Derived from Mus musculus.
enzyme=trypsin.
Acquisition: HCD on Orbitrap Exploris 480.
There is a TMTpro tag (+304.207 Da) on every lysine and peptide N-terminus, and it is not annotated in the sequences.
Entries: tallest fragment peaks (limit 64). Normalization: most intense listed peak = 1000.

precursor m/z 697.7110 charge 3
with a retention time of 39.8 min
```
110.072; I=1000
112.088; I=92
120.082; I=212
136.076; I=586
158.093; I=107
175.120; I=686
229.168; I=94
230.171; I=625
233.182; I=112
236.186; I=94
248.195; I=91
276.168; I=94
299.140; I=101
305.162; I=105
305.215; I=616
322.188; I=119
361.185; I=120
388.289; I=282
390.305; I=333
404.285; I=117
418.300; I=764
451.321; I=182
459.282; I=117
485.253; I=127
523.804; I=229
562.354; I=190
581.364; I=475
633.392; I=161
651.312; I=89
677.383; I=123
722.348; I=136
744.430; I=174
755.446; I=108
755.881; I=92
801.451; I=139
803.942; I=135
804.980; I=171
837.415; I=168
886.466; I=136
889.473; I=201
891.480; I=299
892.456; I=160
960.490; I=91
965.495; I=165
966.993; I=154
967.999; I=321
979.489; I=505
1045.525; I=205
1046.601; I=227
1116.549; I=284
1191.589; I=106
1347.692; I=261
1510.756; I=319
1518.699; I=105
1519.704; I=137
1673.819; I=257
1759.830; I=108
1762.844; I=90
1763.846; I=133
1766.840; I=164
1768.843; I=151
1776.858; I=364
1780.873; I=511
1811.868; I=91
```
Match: LYYGEDEKYFR
Probability correct: 0.99
PTMs: only the fixed ones; Elemental formula: C86[13C]14H145N17[15N]4O27; Calculated mass: 2090.0970 Da; Share of listed intensity explained: 45%; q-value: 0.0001; Source protein: Complement component C8 alpha chain (C8a, Q8K182); Protein positions: 197-207; Taxon: Mus musculus
Ions assigned:
```
110.072; I=1000 [?]
112.088; I=92 [Imm-R-NH3]
120.082; I=212 [Imm-F]
136.076; I=586 [Imm-Y]
158.093; I=107 [y(1)-NH3]
175.120; I=686 [y(1)]
229.168; I=94 [?]
230.171; I=625 [?]
233.182; I=112 [?]
236.186; I=94 [?]
248.195; I=91 [?]
276.168; I=94 [?]
299.140; I=101 [?]
305.162; I=105 [y(2)-NH3]
305.215; I=616 [cleaved tag]
322.188; I=119 [y(2)]
361.185; I=120 [?]
388.289; I=282 [?]
390.305; I=333 [a(1)]
404.285; I=117 [?]
418.300; I=764 [b(1)]
451.321; I=182 [?]
459.282; I=117 [y(4)++]
485.253; I=127 [y(3)]
523.804; I=229 [y(5)++]
562.354; I=190 [?]
581.364; I=475 [b(2)]
633.392; I=161 [?]
651.312; I=89 [?]
677.383; I=123 [internal-DEK]
722.348; I=136 [?]
744.430; I=174 [b(3)]
755.446; I=108 [?]
755.881; I=92 [y(9)++]
801.451; I=139 [b(4)]
803.942; I=135 [b(8)++]
804.980; I=171 [?]
837.415; I=168 [y(10)++]
886.466; I=136 [?]
889.473; I=201 [?]
891.480; I=299 [?]
892.456; I=160 [?]
960.490; I=91 [?]
965.495; I=165 [?]
966.993; I=154 [?]
967.999; I=321 [?]
979.489; I=505 [?]
1045.525; I=205 [b(6)]
1046.601; I=227 [y(5)]
1116.549; I=284 [?]
1191.589; I=106 [?]
1347.692; I=261 [y(8)]
1510.756; I=319 [y(9)]
1518.699; I=105 [?]
1519.704; I=137 [?]
1673.819; I=257 [y(10)]
1759.830; I=108 [?]
1762.844; I=90 [?]
1763.846; I=133 [?]
1766.840; I=164 [?]
1768.843; I=151 [?]
1776.858; I=364 [?]
1780.873; I=511 [?]
1811.868; I=91 [?]
```